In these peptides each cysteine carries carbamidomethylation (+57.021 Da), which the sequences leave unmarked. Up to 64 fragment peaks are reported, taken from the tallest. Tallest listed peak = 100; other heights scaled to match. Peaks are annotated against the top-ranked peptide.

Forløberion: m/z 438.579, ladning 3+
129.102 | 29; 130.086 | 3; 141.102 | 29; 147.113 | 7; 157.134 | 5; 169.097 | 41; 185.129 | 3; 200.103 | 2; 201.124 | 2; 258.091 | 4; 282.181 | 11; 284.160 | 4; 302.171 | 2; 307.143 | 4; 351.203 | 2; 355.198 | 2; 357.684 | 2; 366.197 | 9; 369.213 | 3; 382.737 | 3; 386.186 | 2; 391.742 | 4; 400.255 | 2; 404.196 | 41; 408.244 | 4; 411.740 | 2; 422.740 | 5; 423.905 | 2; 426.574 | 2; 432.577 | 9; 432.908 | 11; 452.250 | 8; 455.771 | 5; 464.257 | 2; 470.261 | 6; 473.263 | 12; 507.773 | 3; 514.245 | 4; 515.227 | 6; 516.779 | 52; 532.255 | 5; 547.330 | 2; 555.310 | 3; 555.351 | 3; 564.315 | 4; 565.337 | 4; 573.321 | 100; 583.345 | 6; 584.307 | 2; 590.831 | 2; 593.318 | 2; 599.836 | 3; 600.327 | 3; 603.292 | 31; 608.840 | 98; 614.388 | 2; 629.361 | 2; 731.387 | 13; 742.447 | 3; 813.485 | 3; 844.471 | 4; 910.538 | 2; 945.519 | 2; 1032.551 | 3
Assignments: 573.32 [y10++] | 608.84 [y11++] | 516.78 [y9++] | 169.10 [b2] | 404.20 [y3] | 603.29 [y5] | 141.10 [a2] | 129.10 [y1-H2O] | 731.39 [y6] | 473.26 [y8++] | 282.18 [b3] | 432.91 [precursor-NH3+++] | 366.20 [y6++] | 432.58 [precursor-H2O+++] | 452.25 [b5-H2O] | 147.11 [y1] | 470.26 [b5] | 583.35 [b6] | 515.23 [y4-NH3] | 532.26 [y4] | 455.77 [b9++] | 422.74 [y7++] | 157.13 [AL-CO internal] | 565.34 [b6-H2O] | 564.32 [y10-H2O++] | 284.16 [LST-H2O internal] | 307.14 [y2] | 258.09 [PC internal] | 514.25 [y4-H2O] | 391.74 [b8++] | 844.47 [y7] | 1032.55 [y9] | 369.21 [b4] | 185.13 [AL internal] | 507.77 [y9-H2O++] | 130.09 [y1-NH3] | 599.84 [y11-H2O++] | 600.33 [y11-NH3++] | 382.74 [b8-H2O++] | 555.35 [a6] | 200.10 [AQ internal] | 386.19 [y3-H2O] | 945.52 [y8] | 302.17 [LST internal] | 910.54 [b9] | 357.68 [y6-NH3++] | 201.12 [LS internal] | 464.26 [y8-H2O++] | 351.20 [b4-H2O]
Sequence: PALSTLKAQPCK
ID confidence: 99%
Theoretical neutral mass: 1312.7173 Da
Share of listed intensity explained: 95%
Bond coverage: 11 of 11
Order taken from the database: none

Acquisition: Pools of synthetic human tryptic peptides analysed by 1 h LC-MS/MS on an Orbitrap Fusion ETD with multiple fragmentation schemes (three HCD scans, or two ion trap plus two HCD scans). Conditions of this sample: run type: standard. The data were collected using HCD fragmentation. Material: synthetic peptides.